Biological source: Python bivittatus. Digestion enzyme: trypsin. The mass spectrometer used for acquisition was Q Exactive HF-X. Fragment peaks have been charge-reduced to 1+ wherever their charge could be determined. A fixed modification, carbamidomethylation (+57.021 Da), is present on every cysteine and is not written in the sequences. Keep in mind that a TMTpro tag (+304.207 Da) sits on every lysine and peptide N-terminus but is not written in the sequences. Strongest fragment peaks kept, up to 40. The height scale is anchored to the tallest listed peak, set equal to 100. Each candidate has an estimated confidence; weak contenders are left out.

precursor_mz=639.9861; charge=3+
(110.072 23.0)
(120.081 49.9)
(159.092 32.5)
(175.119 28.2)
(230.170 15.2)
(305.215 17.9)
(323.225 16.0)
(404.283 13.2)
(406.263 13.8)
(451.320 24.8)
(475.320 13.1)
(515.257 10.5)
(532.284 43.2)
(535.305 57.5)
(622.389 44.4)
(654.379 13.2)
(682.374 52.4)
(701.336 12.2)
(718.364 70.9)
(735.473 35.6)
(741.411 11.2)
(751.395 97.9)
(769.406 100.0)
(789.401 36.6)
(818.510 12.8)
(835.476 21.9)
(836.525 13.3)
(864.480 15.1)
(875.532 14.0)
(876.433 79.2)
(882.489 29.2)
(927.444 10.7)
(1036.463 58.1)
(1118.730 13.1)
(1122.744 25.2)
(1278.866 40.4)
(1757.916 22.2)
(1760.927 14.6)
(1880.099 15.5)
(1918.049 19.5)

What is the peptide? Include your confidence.
* TEFSLCSAWNSGVR, 99%

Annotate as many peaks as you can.
175.119  y1
532.284  y5
718.364  y6
789.401  y7
876.433  y8
1036.463  y9
406.263  b1
535.305  b2
682.374  b3
769.406  b4
882.489  b5
515.257  y5-NH3
701.336  y6-NH3
751.395  b4-H2O
864.480  b5-H2O
654.379  a3
741.411  a4
120.081  imm(F)
159.092  imm(W)
305.215  intact tag